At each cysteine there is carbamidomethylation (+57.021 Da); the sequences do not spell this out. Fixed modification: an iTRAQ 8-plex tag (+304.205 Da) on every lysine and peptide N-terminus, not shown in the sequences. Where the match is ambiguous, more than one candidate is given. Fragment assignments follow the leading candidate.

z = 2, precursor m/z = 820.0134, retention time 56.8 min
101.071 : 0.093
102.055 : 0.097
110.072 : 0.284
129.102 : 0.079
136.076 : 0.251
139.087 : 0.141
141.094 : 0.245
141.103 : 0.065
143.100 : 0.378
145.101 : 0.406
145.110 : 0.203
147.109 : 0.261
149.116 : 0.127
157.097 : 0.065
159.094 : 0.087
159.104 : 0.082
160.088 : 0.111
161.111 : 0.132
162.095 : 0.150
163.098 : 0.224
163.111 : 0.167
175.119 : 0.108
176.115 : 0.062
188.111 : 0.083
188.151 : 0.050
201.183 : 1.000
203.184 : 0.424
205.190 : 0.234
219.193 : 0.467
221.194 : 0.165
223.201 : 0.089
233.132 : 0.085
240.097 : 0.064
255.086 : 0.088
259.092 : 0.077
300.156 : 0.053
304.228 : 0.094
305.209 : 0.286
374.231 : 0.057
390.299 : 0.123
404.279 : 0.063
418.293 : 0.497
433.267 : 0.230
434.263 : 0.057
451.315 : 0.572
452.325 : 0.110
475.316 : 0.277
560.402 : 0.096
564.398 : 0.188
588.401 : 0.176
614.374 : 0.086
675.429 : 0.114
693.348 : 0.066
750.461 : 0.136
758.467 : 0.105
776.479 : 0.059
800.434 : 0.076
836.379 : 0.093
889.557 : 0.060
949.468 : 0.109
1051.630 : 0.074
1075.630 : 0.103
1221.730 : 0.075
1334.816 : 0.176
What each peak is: immonium E at 102.06 | internal LGE at 300.16 | intact tag at 305.21 | a1 at 390.30 | b1 at 418.29 | y1 at 451.32 | b2 at 475.32 | a3 at 560.40 | y2 at 564.40 | b3 at 588.40 | b4 at 675.43 | y4 at 750.46 | b5-H2O at 758.47 | b5 at 776.48 | b6 at 889.56 | y7 at 1051.63 | b8 at 1075.63 | y9 at 1221.73
Ranked matches: {"LGLSTLGELK": "99%"}
Modifications: only the fixed ones | Elemental formula: C60[13C]14H131N17[15N]2O21 | Calculated monoisotopic mass: 1638.0177 Da | Precursor mass error: -3.3 ppm | Share of listed intensity explained: 28% | Cleavages seen: 8 of 9 | Protein: Tumor protein D54 (TPD52L2, O43399) | Position in protein: 81-90 | Order taken from the database: G7-E8

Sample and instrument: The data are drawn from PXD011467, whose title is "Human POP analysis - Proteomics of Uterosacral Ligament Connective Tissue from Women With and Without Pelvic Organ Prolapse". Organism(s): Homo sapiens. Experimental condition: material: uterosacral ligament connective tissue. The proteins had been digested by trypsin. The spectra were recorded on Q Exactive.